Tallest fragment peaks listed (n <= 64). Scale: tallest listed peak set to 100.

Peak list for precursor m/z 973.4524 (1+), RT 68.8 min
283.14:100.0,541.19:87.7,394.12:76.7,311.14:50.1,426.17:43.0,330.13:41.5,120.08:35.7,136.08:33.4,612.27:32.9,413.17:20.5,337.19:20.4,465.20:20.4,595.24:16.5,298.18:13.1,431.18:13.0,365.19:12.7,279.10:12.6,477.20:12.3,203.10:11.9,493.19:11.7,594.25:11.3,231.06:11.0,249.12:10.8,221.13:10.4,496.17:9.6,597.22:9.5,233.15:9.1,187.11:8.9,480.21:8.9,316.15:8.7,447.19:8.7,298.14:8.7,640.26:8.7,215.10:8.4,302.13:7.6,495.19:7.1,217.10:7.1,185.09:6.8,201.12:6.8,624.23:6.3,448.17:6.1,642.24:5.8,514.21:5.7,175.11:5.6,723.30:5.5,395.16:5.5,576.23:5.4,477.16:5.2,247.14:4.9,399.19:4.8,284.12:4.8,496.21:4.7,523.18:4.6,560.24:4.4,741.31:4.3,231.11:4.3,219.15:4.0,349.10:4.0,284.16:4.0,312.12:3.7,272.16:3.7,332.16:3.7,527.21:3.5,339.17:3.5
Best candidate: FYDDVTTL
Confidence in the match: firm, 99%
Alternatives: none
Theoretical neutral mass: 972.4440 Da; Precursor mass error: +1.1 ppm; Intensity explained: 68%; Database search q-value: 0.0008; From protein: Long-chain-fatty-acid--CoA ligase 1 (ACSL1, P33121); Residues: 85-92; Precursor neutral mass: 972.445 Da
Matched peaks: 233.15 = y2, 311.14 = b2, 426.17 = b3, 541.19 = b4, 640.26 = b5, 741.31 = b6, 523.18 = b4-H2O, 723.30 = b6-H2O, 283.14 = a2, 612.27 = a5, 175.11 = internal TT-CO, 185.09 = internal TT-H2O, 187.11 = internal DV-CO, 201.12 = internal VT, 203.10 = internal TT, 215.10 = internal DV, 231.06 = internal DD, 279.10 = internal YD, 298.14 = internal DVT-H2O, 316.15 = internal DVT, 330.13 = internal DDV, 394.12 = internal YDD, 431.18 = internal DDVT, 493.19 = internal YDDV, 120.08 = immonium F, 136.08 = immonium Y

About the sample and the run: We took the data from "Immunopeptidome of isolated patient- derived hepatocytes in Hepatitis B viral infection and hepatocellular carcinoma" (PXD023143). The sample derives from Homo sapiens. Sample details: extract: HLA-I bound peptides (immunoprecipitation). Enzyme: none (no digestion step). Mass spectrometer Orbitrap Fusion Lumos, fragmentation HCD.